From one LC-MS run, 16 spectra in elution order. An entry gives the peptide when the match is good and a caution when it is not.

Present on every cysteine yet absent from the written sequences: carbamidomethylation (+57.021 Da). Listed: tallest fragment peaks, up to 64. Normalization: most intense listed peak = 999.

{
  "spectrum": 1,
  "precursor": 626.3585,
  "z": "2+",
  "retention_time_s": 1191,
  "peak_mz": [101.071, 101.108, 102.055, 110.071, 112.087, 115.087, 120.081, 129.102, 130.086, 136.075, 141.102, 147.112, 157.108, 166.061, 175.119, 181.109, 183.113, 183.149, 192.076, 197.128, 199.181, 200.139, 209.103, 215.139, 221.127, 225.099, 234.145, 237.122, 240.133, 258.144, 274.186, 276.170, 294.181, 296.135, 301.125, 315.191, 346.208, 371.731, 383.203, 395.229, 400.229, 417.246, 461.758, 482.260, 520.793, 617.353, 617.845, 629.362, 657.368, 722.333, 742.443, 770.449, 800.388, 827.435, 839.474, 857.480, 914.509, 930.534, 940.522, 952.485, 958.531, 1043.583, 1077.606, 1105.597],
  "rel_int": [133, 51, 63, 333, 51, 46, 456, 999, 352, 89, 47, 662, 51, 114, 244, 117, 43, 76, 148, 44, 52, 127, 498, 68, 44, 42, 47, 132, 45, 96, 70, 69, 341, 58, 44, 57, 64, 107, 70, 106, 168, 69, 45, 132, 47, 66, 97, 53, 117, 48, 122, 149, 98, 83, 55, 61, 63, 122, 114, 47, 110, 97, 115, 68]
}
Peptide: RKDGTVISTFK
Confidence: firm, 99%
Identified fragments: 101.108 is imm K, 112.087 is imm R-NH3, 120.081 is imm F, 129.102 is y1-H2O, 130.086 is y1-NH3, 147.112 is y1, 240.133 is int GTV-H2O, 258.144 is int GTV, 276.170 is y2-H2O, 294.181 is y2, 383.203 is b3-NH3, 395.229 is y3, 400.229 is b3, 482.260 is y4, 617.353 is precursor-H2O^2, 617.845 is precursor-NH3^2, 657.368 is b6, 770.449 is b7, 839.474 is b8-H2O, 857.480 is b8, 930.534 is a9, 940.522 is b9-H2O, 958.531 is b9, 1077.606 is a10, 1105.597 is b10

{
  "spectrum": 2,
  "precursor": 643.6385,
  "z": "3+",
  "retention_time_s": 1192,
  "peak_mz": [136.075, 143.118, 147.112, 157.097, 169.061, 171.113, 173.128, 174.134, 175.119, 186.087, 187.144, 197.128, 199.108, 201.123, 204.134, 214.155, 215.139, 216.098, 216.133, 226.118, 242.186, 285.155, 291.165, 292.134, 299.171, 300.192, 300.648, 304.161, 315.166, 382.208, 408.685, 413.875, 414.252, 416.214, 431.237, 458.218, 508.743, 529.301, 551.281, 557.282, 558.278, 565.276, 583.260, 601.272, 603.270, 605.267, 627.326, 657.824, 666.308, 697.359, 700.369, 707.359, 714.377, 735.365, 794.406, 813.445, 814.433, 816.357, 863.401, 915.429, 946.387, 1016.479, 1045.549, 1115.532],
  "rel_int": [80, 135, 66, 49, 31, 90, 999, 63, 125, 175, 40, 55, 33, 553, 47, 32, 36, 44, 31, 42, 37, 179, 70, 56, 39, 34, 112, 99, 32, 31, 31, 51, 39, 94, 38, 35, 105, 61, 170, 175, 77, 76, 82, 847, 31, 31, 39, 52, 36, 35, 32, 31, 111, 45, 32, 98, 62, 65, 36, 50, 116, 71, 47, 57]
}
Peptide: KDHFRNDTNTQSFYR
Confidence: tentative, 60%
Other possibilities: something else [tentative, 40%]
Identified fragments: 136.075 is imm Y, 175.119 is y1, 216.133 is a2, 226.118 is b2-H2O, 458.218 is y7^2, 508.743 is y8^2, 915.429 is y7, 1016.479 is y8

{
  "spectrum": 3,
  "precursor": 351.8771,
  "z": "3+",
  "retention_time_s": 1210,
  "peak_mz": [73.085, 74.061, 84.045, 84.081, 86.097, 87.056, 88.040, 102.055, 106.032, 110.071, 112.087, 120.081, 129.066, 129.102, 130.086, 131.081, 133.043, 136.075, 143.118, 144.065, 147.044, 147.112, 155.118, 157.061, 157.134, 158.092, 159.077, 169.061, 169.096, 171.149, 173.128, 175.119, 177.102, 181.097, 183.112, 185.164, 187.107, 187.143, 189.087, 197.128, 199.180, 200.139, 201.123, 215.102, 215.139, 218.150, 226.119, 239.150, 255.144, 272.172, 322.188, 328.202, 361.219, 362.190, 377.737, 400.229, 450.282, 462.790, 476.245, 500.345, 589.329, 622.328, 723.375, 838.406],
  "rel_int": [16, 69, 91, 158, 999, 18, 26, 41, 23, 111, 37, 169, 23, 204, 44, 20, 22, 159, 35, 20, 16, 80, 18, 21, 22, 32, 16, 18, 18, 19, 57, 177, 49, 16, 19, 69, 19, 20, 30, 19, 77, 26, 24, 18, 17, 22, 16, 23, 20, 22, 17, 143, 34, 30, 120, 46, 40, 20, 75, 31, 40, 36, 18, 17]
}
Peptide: EGLVVRPQR
Confidence: firm, 98%
Identified fragments: 84.045 is imm E-H2O, 86.097 is imm L/I, 102.055 is a1, 112.087 is imm R-NH3, 158.092 is y1-NH3, 159.077 is a2, 169.061 is b2-H2O, 175.119 is y1, 226.119 is int PQ, 328.202 is y5^2, 377.737 is y6^2, 400.229 is y3, 462.790 is y8^2

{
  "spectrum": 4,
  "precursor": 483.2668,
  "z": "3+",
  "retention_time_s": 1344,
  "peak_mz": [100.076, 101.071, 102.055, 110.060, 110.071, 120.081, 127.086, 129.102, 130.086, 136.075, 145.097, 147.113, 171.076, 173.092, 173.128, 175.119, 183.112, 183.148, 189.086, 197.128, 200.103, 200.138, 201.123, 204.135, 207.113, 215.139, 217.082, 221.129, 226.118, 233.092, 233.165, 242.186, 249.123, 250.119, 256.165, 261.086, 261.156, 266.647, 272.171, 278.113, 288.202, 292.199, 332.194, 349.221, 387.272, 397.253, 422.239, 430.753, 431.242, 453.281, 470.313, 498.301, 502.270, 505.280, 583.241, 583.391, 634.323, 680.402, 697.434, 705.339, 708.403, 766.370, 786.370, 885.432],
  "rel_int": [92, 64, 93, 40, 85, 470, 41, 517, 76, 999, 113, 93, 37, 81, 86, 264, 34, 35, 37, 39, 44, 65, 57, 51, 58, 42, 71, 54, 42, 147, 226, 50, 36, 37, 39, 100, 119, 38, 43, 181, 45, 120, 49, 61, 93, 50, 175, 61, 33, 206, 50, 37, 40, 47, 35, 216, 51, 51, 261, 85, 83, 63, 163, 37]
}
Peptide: TLVRLM[+15.9949]CLAAAGR
Confidence: fair, 65%
Other possibilities: LSRALRYYYNK as its M+1 isotope [speculative, 10%]; something else [speculative, 25%]
Another sequence also explains some of the peaks.
Identified fragments (first sequence): 175.119 is y1, 197.128 is b2-H2O, 215.139 is b2, 292.199 is b5^2, 453.281 is b4-NH3, 470.313 is b4, 502.270 is b8^2, 583.391 is b5

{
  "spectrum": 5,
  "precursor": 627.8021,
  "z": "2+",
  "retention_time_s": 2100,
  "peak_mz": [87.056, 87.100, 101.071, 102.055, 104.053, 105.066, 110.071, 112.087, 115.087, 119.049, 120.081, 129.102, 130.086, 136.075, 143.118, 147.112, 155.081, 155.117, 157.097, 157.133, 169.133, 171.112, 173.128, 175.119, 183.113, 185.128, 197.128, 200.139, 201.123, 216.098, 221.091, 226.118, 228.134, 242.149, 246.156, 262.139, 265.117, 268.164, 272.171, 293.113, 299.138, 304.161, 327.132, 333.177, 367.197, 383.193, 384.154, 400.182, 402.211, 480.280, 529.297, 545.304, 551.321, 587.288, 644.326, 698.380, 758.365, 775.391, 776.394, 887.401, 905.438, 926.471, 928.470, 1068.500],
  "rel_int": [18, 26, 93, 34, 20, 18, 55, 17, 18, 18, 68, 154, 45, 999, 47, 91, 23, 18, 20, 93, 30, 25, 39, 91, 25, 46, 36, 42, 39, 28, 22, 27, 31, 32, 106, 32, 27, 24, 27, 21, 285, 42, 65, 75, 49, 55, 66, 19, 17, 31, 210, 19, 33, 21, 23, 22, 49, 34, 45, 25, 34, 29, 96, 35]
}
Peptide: YYGINDPVADK
Confidence: firm, 99%
Identified fragments: 87.056 is imm N, 129.102 is y1-H2O, 130.086 is y1-NH3, 136.075 is imm Y, 143.118 is int GI-CO, 147.112 is y1, 169.133 is int PV-CO, 171.112 is int GI, 197.128 is int PV, 200.139 is int IN-CO, 221.091 is int YG, 228.134 is int IN, 262.139 is y2, 268.164 is int PVA, 299.138 is a2, 327.132 is b2, 333.177 is y3, 383.193 is int DPVA, 384.154 is b3, 400.182 is int GIND, 529.297 is y5, 644.326 is y6, 758.365 is y7, 928.470 is y9
Likely interfering peptide: LSQNNFALGYK, 2+, precursor 627.82. Ions: 201.123 is b2, 367.197 is y3, 480.280 is y4, 551.321 is y5, 698.380 is y6, 926.471 is y8

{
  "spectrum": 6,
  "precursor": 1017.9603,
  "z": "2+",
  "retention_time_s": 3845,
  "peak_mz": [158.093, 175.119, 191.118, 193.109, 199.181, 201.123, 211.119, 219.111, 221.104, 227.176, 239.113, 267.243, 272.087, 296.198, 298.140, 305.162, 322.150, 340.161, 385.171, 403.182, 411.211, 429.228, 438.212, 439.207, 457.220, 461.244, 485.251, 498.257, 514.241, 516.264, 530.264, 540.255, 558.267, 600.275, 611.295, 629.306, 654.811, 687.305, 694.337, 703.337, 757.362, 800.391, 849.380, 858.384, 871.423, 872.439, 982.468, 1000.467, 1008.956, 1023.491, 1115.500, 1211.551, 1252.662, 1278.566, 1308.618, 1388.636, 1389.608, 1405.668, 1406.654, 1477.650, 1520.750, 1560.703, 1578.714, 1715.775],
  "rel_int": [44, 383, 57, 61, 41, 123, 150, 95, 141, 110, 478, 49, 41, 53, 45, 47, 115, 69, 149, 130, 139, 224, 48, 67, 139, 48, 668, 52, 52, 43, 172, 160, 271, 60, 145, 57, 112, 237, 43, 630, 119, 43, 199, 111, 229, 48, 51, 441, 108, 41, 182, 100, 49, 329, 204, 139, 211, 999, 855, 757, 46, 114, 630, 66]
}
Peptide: AFTHTAQYDEAISDYFR
Confidence: firm, 99%
Identified fragments: 158.093 is y1-NH3, 175.119 is y1, 191.118 is a2, 201.123 is int IS, 211.119 is int TH-CO, 219.111 is b2, 221.104 is int TH-H2O, 239.113 is int TH, 305.162 is y2-NH3, 322.150 is int THT-H2O, 340.161 is int THT, 438.212 is int HTAQ, 439.207 is b4-H2O, 457.220 is b4, 485.251 is y3, 540.255 is b5-H2O, 558.267 is b5, 600.275 is y4, 611.295 is b6-H2O, 629.306 is b6, 687.305 is y5, 757.362 is b7, 800.391 is y6, 849.380 is y14-H2O^2, 858.384 is y14^2, 871.423 is y7, 982.468 is y8-H2O, 1000.467 is y8, 1008.956 is precursor-H2O^2, 1115.500 is y9, 1278.566 is y10, 1389.608 is y11-NH3, 1477.650 is y12, 1560.703 is y13-H2O, 1578.714 is y13, 1715.775 is y14

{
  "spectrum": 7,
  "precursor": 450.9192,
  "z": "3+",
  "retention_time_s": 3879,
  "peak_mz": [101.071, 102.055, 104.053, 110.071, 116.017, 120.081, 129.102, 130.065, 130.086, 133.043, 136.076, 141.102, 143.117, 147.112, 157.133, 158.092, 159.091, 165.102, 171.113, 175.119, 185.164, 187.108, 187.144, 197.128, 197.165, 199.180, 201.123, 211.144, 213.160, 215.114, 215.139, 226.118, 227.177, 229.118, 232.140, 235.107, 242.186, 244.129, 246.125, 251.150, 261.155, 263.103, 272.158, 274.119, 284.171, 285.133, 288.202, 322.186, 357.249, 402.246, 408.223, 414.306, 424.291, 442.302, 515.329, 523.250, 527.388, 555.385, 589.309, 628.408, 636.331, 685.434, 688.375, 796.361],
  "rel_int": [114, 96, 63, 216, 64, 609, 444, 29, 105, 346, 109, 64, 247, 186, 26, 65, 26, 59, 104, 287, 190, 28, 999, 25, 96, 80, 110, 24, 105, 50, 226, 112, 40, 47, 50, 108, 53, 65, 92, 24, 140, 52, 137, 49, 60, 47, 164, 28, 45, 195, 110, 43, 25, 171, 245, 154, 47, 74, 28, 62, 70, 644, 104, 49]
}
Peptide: KLSLLCIDFNK
Confidence: firm, 99%
Identified fragments: 120.081 is imm F, 129.102 is y1-H2O, 130.086 is y1-NH3, 133.043 is imm C(cam), 147.112 is y1, 242.186 is b2, 244.129 is y2-NH3, 261.155 is y2, 408.223 is y3, 414.306 is a4, 424.291 is b4-H2O, 442.302 is b4, 523.250 is y4, 527.388 is a5, 555.385 is b5, 636.331 is y5, 796.361 is y6

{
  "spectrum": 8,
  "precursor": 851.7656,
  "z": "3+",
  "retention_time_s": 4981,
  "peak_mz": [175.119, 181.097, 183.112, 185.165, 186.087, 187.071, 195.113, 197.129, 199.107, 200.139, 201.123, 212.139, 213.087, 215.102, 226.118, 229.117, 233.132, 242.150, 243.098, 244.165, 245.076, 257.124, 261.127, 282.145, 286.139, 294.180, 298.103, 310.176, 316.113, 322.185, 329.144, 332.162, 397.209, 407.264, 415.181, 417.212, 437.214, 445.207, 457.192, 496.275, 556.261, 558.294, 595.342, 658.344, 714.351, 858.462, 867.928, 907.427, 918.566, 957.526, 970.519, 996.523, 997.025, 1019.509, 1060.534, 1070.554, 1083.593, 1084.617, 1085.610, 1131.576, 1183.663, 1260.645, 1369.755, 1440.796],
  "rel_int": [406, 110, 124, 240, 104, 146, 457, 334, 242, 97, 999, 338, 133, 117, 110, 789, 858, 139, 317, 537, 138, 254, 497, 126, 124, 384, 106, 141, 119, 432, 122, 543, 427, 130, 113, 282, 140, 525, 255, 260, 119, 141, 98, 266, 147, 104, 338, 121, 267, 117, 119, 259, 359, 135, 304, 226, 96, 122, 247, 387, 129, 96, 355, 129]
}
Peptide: VEGEFPTEEVTCKEPILVVSYK
Confidence: good, 90%
Identified fragments: 199.107 is y3^2, 201.123 is a2, 229.117 is b2, 286.139 is b3, 298.103 is int EGE-H2O, 310.176 is y2, 316.113 is int EGE, 397.209 is y3, 415.181 is b4, 457.192 is int PTEE, 496.275 is y4, 556.261 is int PTEEV, 595.342 is y5, 918.566 is y8, 996.523 is y17^2, 997.025 is y17^2+i

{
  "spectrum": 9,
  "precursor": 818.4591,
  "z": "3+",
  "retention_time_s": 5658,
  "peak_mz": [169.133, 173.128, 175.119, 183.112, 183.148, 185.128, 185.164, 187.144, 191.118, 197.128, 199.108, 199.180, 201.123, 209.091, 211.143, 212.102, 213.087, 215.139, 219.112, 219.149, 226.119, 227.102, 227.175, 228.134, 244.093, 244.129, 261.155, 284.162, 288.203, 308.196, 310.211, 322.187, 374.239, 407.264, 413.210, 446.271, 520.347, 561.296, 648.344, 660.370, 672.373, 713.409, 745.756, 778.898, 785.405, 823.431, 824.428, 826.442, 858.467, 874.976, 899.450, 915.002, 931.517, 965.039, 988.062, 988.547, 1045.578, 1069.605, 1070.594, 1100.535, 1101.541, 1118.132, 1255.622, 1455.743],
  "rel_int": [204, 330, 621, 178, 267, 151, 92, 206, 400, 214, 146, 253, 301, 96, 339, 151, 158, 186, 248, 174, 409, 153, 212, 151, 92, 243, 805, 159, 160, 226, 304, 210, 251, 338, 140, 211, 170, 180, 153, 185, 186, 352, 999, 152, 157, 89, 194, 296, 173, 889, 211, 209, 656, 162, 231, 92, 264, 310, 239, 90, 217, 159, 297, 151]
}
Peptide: FAPPLVIKEDELRESIEIINK
Confidence: good, 90%
Identified fragments: 191.118 is a2, 219.112 is b2, 244.129 is y2-NH3, 261.155 is y2, 308.196 is int PPL, 310.211 is int PLV, 374.239 is y3, 407.264 is int PPLV, 520.347 is int PPLVI, 672.373 is y11^2, 713.409 is y18^3, 745.756 is y19^3, 785.405 is y13-H2O^2, 858.467 is y14^2, 915.002 is y15^2, 1069.605 is y18^2, 1118.132 is y19^2

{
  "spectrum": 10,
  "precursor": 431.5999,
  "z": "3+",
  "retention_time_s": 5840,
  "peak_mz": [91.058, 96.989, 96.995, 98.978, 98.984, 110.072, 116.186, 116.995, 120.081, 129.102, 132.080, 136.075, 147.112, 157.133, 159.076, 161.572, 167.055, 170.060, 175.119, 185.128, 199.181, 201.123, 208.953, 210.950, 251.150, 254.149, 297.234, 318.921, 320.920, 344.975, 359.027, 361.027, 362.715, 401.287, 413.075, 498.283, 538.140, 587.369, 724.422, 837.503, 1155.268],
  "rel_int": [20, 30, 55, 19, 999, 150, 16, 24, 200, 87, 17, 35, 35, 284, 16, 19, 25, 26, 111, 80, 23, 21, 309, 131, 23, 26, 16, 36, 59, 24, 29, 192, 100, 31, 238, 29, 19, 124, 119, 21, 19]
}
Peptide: ALLSALHWLLR
Confidence: firm, 99%
Identified fragments: 110.072 is imm H, 157.133 is a2, 175.119 is y1, 185.128 is b2, 362.715 is y5^2, 401.287 is y3, 498.283 is y8^2, 587.369 is y4, 724.422 is y5, 837.503 is y6

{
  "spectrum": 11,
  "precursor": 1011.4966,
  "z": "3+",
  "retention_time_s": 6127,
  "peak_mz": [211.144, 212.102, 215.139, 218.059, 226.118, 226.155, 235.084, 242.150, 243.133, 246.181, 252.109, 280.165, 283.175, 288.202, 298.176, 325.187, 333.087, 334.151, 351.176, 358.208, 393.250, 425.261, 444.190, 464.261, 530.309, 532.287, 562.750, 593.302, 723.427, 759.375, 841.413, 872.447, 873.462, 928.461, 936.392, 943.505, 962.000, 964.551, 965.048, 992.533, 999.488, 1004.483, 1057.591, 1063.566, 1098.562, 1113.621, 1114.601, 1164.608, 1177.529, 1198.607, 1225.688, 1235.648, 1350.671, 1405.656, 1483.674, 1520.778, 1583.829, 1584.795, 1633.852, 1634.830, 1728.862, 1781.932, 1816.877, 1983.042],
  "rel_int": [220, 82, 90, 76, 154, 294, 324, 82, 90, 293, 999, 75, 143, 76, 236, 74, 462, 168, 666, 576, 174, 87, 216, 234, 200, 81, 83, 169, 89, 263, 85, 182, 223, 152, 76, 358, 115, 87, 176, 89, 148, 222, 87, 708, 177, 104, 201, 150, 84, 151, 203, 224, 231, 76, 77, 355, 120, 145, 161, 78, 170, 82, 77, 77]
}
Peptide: CGDYGGALAAYTQALGLDATPQDQAVLHR
Confidence: good, 90%
Identified fragments: 218.059 is b2, 242.150 is int GAL, 333.087 is b3, 425.261 is y3, 532.287 is y9^2, 723.427 is y6, 936.392 is b10, 1063.566 is y9, 1164.608 is y10, 1235.648 is y11, 1350.671 is y12, 1520.778 is y14, 1633.852 is y15

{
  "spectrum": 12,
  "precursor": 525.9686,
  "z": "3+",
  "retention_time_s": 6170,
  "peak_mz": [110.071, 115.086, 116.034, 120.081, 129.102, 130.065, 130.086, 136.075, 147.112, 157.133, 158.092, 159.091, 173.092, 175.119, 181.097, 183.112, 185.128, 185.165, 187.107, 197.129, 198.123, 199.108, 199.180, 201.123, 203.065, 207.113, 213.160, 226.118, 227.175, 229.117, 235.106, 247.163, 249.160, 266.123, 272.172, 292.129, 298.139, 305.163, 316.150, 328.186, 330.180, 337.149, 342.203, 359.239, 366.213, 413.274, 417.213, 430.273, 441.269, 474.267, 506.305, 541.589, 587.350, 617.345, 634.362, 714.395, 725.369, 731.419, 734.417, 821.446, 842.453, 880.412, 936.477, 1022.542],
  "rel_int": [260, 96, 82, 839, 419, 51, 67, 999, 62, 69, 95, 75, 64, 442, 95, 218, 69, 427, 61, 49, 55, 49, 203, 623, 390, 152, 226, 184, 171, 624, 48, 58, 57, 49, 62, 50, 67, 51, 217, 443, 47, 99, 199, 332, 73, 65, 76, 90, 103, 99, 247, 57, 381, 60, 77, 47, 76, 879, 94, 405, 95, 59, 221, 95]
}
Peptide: VLDIIYQPQAIFR
Confidence: firm, 99%
Identified fragments: 120.081 is imm F, 136.075 is imm Y, 157.133 is int AI-CO, 158.092 is y1-NH3, 175.119 is y1, 185.128 is int AI, 185.165 is a2, 198.123 is int QP-CO, 199.180 is int II-CO, 201.123 is int LD-CO, 213.160 is b2, 226.118 is int QP, 227.175 is int II, 229.117 is int LD, 292.129 is int YQ, 305.163 is y2-NH3, 328.186 is b3, 342.203 is int LDI, 366.213 is y6^2, 413.274 is a4, 441.269 is b4, 506.305 is y4, 617.345 is y5-NH3, 634.362 is y5, 714.395 is y6-NH3, 731.419 is y6, 842.453 is y7-NH3, 1022.542 is y8

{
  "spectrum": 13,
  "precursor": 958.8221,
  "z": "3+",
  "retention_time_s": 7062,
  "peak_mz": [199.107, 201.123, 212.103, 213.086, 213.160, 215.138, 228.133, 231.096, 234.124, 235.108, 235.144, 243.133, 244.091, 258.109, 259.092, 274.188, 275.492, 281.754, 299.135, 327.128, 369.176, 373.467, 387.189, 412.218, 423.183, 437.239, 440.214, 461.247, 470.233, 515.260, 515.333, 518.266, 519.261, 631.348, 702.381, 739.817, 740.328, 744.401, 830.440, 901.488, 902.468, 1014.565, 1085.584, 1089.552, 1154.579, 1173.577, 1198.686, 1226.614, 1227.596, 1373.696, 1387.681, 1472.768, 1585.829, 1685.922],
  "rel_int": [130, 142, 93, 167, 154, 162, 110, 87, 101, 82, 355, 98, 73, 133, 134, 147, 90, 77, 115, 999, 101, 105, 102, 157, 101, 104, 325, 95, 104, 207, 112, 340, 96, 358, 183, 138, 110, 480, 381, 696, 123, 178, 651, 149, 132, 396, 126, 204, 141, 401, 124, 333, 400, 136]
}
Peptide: VVCGVSEQTTCQEVVIALAQAIGQTGR
Confidence: good, 90%
Identified fragments: 461.247 is y4, 515.260 is b5, 518.266 is y5, 631.348 is y6, 702.381 is y7, 830.440 is y8, 901.488 is y9, 1014.565 is y10, 1198.686 is y12

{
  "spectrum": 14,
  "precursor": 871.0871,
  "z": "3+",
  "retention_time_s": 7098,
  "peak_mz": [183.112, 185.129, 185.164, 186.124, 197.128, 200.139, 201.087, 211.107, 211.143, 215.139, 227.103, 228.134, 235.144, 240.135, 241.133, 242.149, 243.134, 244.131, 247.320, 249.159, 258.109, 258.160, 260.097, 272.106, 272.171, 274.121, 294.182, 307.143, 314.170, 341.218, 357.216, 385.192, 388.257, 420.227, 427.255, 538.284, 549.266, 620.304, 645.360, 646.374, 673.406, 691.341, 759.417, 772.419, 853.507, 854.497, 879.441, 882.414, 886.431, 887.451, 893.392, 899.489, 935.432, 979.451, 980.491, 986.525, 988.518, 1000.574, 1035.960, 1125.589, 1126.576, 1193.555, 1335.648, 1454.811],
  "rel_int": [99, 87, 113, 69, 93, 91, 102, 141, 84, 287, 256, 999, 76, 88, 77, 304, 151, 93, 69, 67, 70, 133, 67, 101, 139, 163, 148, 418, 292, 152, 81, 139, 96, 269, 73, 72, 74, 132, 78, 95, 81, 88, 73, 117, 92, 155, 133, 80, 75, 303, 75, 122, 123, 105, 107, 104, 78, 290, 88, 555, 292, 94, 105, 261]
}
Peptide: VQLAELIDCLDKDYWEAELCK
Confidence: good, 90%
Identified fragments: 200.139 is a2, 211.107 is b2-NH3, 228.134 is b2, 307.143 is y2, 314.170 is int LAE, 341.218 is b3, 357.216 is int LDK, 420.227 is y3, 427.255 is int LAEL, 549.266 is y4, 620.304 is y5, 935.432 is y7, 979.451 is y15^2, 1035.960 is y16^2

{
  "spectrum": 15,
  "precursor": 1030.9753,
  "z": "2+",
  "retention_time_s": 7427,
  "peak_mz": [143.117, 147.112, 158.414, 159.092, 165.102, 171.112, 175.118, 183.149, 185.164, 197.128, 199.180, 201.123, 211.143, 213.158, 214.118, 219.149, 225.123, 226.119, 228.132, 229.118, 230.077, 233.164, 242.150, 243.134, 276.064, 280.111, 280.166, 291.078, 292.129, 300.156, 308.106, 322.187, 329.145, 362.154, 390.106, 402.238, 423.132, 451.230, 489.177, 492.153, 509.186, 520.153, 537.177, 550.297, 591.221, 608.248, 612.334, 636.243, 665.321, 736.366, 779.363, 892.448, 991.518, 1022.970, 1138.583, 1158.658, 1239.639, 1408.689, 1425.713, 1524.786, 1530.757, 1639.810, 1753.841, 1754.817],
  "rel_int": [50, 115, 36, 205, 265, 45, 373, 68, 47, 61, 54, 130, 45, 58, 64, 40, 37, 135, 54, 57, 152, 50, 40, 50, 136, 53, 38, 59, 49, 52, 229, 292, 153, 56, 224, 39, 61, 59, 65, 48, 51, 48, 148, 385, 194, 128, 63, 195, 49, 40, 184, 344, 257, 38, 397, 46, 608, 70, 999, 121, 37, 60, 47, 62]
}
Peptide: FCDNVWTFVLNDVEFR
Confidence: firm, 99%
Identified fragments: 159.092 is imm W, 175.118 is y1, 185.164 is int VL-CO, 201.123 is int VE-CO, 213.158 is int VL, 214.118 is int NV, 228.132 is int LN, 229.118 is int VE, 230.077 is int DN, 276.064 is int CD, 280.111 is a2, 308.106 is b2, 322.187 is y2, 329.145 is int DNV, 390.106 is int CDN, 423.132 is b3, 451.230 is y3, 489.177 is int CDNV, 520.153 is b4-NH3, 537.177 is b4, 550.297 is y4, 608.248 is a5, 636.243 is b5, 665.321 is y5, 779.363 is y6, 892.448 is y7, 991.518 is y8, 1138.583 is y9, 1239.639 is y10, 1408.689 is y11-NH3, 1425.713 is y11, 1524.786 is y12, 1753.841 is y14

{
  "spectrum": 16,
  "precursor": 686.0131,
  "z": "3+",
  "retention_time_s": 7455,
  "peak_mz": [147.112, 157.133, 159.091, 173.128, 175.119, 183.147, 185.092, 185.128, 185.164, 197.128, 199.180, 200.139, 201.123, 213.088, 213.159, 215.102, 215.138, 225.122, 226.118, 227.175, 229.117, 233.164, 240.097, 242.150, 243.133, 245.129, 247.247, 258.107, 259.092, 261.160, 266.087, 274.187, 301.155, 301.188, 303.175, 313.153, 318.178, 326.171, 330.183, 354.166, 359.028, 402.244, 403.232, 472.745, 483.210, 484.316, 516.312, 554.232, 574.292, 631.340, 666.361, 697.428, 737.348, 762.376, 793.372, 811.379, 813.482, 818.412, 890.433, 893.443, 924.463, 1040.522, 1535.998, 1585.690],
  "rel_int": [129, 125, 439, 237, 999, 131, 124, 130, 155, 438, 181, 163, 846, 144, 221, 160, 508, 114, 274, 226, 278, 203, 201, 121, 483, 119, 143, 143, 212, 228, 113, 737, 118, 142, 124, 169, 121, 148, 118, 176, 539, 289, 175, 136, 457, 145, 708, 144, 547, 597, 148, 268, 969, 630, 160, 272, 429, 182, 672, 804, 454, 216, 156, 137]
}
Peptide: [-17.0265]-QLEEAKELLEQMDLEVR
Confidence: firm, 99%
Identified fragments: 175.119 is y1, 197.128 is a2, 225.122 is b2, 274.187 is y2, 326.171 is a3, 354.166 is b3, 403.232 is y3, 483.210 is b4, 516.312 is y4, 631.340 is y5, 762.376 is y6, 793.372 is b7-H2O, 811.379 is b7, 818.412 is b14-H2O^2, 890.433 is y7, 924.463 is b8

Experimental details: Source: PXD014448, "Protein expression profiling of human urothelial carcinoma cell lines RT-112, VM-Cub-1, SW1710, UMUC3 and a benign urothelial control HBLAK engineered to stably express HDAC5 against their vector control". Sample source (organism): Homo sapiens. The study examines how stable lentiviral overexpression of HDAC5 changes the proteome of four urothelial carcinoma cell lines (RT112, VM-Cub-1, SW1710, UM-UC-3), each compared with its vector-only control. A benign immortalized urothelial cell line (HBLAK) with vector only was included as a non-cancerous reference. Conditions of this sample: strain: VM-CUB-1; material: cultured cells; genotype: HDAC5 overexpression (lentiviral); health: urothelial carcinoma; medium: DMEM GlutaMAX with 10% fetal calf serum. Protease: trypsin. The instrument in this experiment was Q Exactive; ions were fragmented by HCD.